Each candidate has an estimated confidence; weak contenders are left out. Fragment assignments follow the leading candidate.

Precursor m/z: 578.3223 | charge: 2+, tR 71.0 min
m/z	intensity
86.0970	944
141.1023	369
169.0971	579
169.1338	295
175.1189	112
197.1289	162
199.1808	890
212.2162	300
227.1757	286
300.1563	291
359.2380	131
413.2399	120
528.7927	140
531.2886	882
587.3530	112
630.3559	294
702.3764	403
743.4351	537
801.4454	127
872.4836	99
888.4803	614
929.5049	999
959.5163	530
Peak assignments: y1 175.12 | y3 359.24 | y5 587.35 | y6 702.38 | y7 801.45 | y8 888.48 | y9 959.52 | y10++ 528.79 | b2 197.13 | a2 169.13 | LDA internal 300.16 | immonium L/I 86.10
Hits:
  VPASVDLDALR	99%
Modifications: none | Calculated monoisotopic mass: 1154.6295 Da | Mass error: +0.4 ppm | Bond coverage: 8 of 10 | Residues whose order the peaks leave open: L7-D8, A9-L10
Looks chimeric with: LLGELVPTGTR, charge 2, m/z 578.34; its peaks: b2 227.18 | b4 413.24 | y5 531.29 | y6 630.36 | y8 872.48 | y9 929.50

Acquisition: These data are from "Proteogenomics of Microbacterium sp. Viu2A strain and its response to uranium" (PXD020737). The analysed material came from Microbacterium sp. Protease for the digest: trypsin. Measurements were performed with Q Exactive HF as the instrument.